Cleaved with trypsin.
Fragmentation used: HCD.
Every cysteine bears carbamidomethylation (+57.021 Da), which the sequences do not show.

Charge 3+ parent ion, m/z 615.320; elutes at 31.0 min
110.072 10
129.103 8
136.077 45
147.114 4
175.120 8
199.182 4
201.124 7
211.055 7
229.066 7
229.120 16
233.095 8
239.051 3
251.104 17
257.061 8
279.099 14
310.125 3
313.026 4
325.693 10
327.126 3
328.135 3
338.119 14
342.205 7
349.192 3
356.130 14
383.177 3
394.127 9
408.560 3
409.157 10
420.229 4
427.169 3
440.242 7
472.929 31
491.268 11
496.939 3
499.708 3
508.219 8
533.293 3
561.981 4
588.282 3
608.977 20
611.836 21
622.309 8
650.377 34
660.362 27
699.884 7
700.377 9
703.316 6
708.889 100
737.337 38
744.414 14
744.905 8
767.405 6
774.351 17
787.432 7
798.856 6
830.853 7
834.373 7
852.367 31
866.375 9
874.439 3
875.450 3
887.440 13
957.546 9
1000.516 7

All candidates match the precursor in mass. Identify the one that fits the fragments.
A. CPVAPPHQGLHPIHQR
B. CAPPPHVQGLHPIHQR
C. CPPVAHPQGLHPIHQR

Candidate A. Matching the b and y ions to the spectrum gives 11 for A, 6 for B and 7 for C.

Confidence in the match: strong
Peaks accounted for: 175.12: y1 +R; 440.24: y3 +HQ; 650.38: y5 +PI; 325.69: y5^2; 787.43: y6 +H; 957.55: y8 +GL; 611.84: y10^2 +HQ; 660.36: y11^2 +P; 708.89: y12^2 +P; 744.41: y13^2 +A; 561.98: y15^3 +PV; 622.31: b6; 700.38: y12-17^2; 110.07: imm H